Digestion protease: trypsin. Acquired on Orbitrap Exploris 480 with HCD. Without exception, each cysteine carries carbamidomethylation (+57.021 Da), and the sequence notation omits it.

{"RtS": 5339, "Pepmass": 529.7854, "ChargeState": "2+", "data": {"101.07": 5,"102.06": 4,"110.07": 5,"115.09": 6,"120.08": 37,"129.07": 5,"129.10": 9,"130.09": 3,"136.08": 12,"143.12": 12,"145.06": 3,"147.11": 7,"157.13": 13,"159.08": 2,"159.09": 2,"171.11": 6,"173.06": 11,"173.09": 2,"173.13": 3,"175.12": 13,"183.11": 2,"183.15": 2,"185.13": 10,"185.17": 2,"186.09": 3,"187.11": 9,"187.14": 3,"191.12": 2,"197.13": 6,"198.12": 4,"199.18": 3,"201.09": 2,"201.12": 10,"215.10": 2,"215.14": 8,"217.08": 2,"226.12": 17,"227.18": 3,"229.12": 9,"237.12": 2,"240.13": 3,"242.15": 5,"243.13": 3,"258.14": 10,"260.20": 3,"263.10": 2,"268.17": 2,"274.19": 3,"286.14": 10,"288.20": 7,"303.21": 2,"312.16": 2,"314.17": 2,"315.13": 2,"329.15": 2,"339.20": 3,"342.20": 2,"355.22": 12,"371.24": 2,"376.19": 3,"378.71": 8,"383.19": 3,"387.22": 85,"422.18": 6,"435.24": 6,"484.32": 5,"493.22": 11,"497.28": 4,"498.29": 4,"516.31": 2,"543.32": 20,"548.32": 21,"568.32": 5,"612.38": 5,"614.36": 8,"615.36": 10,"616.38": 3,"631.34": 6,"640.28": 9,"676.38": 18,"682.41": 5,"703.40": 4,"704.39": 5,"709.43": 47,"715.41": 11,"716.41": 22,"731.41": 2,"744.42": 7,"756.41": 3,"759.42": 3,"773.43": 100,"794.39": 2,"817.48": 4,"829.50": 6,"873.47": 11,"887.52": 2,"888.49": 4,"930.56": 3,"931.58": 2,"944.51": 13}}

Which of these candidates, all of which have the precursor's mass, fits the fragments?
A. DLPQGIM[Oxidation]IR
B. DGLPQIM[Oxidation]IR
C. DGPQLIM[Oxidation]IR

(B)

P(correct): 0.99
What each peak is: 101.07: immonium Q; 145.06: a2; 173.06: b2; 175.12: y1; 258.14: a3; 268.17: internal GLP; 286.14: b3; 288.20: y2; 339.20: internal LPQ; 355.22: y6-CH4SO²⁺; 371.24: y3-CH4SO; 378.71: y6-NH3²⁺; 383.19: b4; 387.22: y6²⁺; 435.24: y3; 484.32: y4-CH4SO; 548.32: y4; 612.38: y5-CH4SO; 676.38: y5; 709.43: y6-CH4SO; 756.41: y6-NH3; 773.43: y6
Likely also present: LDITAPLTGR [z=2] - 229.12: b2; 342.20: b3; 543.32: y5; 614.36: y6; 715.41: y7